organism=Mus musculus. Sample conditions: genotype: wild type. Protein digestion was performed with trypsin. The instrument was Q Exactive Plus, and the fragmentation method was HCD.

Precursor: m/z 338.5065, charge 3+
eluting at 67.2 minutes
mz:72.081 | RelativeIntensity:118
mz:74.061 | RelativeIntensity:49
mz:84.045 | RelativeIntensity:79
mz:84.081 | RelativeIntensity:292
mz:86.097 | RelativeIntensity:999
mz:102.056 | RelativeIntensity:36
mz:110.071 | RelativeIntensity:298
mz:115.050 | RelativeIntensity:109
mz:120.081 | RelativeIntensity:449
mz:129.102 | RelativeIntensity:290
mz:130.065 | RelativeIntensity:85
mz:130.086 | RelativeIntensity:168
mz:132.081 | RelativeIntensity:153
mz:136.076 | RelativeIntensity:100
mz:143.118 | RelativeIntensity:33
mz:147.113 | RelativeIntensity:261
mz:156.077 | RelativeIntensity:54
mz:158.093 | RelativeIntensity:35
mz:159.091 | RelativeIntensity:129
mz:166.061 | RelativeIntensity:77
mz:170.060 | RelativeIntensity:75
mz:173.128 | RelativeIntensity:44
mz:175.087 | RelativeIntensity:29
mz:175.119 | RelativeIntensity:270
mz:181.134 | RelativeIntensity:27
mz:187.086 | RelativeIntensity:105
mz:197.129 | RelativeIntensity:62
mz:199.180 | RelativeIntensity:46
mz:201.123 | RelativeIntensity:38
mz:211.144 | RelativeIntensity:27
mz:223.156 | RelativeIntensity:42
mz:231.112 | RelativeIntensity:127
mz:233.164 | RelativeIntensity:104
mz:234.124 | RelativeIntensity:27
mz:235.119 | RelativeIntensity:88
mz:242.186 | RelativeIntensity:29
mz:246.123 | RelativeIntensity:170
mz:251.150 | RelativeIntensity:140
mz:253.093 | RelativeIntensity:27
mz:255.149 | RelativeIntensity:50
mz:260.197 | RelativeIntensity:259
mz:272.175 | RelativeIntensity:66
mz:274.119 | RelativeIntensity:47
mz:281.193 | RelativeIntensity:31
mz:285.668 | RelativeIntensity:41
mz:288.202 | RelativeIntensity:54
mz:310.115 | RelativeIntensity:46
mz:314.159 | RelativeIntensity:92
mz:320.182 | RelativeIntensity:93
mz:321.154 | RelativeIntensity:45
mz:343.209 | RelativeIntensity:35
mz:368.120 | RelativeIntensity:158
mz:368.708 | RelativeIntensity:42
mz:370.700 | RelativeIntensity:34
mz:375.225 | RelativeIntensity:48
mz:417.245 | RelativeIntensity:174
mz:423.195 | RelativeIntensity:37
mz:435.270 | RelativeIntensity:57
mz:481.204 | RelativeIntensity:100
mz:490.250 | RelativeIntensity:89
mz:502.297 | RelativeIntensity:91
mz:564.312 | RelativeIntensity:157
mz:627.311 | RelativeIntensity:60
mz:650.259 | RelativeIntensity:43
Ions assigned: 147.113 y1 +K, 74.061 y1^2, 260.197 y2 +L, 375.225 y3 +D, 490.250 y4 +N[Deamidated], 627.311 y5 +H, 314.159 y5^2, 370.700 y6^2 +L, 274.119 b2 +SW, 129.102 y1-18, 130.086 y1-17, 242.186 y2-18, 246.123 a2, 368.120 int(HN[Deamidated]D), 481.204 int(LHN[Deamidated]D), 84.081 immonium K-17, 86.097 immonium L/I, 110.071 immonium H, 159.091 immonium W
Proposed sequence: SWLHN[Deamidated]DLK (99%)
Elemental formula: C46H68N12O14
Share of listed intensity explained: 49%
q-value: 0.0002
Protein: NADH-ubiquinone oxidoreductase 75 kDa subunit, mitochondrial (Ndufs1, Q91VD9)
Location: 421-428
Neutral mass: 1012.498 Da
Order taken from the database: S1-W2